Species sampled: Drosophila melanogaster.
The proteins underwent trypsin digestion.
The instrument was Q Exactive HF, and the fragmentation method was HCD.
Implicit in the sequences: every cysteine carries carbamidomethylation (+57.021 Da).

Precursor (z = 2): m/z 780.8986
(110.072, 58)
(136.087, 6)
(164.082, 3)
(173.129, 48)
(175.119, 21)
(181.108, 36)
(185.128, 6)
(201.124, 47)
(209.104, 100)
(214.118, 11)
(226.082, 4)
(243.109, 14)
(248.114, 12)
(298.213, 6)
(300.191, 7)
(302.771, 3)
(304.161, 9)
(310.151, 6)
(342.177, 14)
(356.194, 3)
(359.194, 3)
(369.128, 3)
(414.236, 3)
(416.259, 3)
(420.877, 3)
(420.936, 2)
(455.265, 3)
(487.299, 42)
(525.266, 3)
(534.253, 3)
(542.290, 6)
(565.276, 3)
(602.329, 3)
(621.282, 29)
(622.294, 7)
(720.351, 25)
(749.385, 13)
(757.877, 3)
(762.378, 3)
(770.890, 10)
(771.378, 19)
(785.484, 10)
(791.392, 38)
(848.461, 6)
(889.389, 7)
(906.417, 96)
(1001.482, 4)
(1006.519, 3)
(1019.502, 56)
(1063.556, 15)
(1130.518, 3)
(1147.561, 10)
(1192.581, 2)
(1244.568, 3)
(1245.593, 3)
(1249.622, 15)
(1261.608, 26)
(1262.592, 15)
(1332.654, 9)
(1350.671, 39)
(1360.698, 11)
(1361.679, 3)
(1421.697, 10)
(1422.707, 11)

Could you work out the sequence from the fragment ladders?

Taking the precursor at m/z 780.8986 with its charge of 2+, we get a neutral mass of 1559.783 Da.

The y ions, taken from the C-terminus, build up from water plus a proton (19.018):
y1 175.119: +156.101 = R
y2 304.161: +129.042 = E
y4 534.253: +230.092 = a gap (could be E + T, or M + V, in either order)
y5 621.282: +87.029 = S
y6 720.351: +99.069 = V
y7 791.392: +71.041 = A
y8 906.417: +115.025 = possibly D
y9 1019.502: +113.085 = L/I
y10 1147.561: +128.059 = Q
y11 1261.608: +114.047 = N
Going from the last y ion to the whole peptide (MH+): 299.18 = a gap (could be L/I + W, in either order)

Take a proton (1.007) as the start and read the b series from the N-terminus:
b2 201.124: +200.117 = a gap (could be L/I + S, or T + V, in either order)
b3 300.191: +99.067 = V
b4 414.236: +114.045 = N
b5 542.290: +128.054 = Q

What the steps support is (200.117 Da)VNQL(115.025 Da)AVS(230.092 Da)ER; they leave the rest open. L stands for leucine or isoleucine, which have the same mass.

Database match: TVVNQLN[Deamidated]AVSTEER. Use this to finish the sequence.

- TV: calculated 200.116, observed 200.117
- N[Deamidated]: calculated 115.027, observed 115.025
- TE: calculated 230.090, observed 230.092
The peptide's calculated mass is 1559.779 Da.

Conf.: 99%
Assignments: 175.119 [y1] | 304.161 [y2] | 534.253 [y4] | 621.282 [y5] | 720.351 [y6] | 791.392 [y7] | 906.417 [y8] | 1019.502 [y9] | 1147.561 [y10] | 1261.608 [y11] | 201.124 [b2] | 300.191 [b3] | 414.236 [b4] | 542.290 [b5] | 889.389 [y8-17] | 1001.482 [y9-18] | 565.276 [y10-18^2+] | 1244.568 [y11-17] | 622.294 [y11-18^2+] | 525.266 [b5-17] | 173.129 [a2] | 214.118 [VN internal] | 243.109 [NQ internal] | 342.177 [VNQ internal] | 356.194 [NQL internal] | 359.194 [AVST internal] | 455.265 [VNQL internal]